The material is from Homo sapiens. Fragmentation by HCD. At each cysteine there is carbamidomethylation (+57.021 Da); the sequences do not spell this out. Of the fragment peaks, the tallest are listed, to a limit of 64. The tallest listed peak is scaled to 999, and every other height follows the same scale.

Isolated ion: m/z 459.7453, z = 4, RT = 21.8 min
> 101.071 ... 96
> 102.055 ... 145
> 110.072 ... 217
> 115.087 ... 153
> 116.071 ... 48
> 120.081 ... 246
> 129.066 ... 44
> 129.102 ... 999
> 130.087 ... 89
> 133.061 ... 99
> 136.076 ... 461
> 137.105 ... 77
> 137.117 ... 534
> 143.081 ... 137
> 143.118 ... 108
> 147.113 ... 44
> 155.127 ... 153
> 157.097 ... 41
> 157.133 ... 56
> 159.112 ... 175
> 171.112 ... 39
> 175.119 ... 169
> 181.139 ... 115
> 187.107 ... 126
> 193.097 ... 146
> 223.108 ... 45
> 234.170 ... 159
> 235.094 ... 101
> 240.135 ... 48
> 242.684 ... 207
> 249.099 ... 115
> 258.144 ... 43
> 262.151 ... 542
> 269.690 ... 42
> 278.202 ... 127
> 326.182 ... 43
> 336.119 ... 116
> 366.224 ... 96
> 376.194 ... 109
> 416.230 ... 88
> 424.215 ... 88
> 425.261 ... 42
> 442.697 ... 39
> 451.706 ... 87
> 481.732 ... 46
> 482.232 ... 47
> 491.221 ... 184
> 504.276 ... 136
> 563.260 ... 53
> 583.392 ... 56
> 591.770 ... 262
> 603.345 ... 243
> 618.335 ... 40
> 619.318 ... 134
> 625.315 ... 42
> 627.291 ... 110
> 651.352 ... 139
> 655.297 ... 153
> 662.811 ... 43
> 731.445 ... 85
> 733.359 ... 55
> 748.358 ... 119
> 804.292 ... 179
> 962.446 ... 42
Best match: KKALAAAGYDVEKN(+0.98)NSR [55%]; or KKALAAAGYDVEKNN(+0.98)SR [45%]
The fragments leave the site open.
Annotation (first sequence): 102.055 [Imm-E], 129.102 [b2++], 136.076 [Imm-Y], 175.119 [y1], 262.151 [y2], 336.119 [int GYD], 376.194 [y3], 424.215 [y7++], 481.732 [y8++], 482.232 [y8++ M+1], 491.221 [y4], 563.260 [y9++], 583.392 [b6], 591.770 [y10++], 619.318 [y5], 627.291 [y11++], 662.811 [y12++], 748.358 [y6], 962.446 [y8]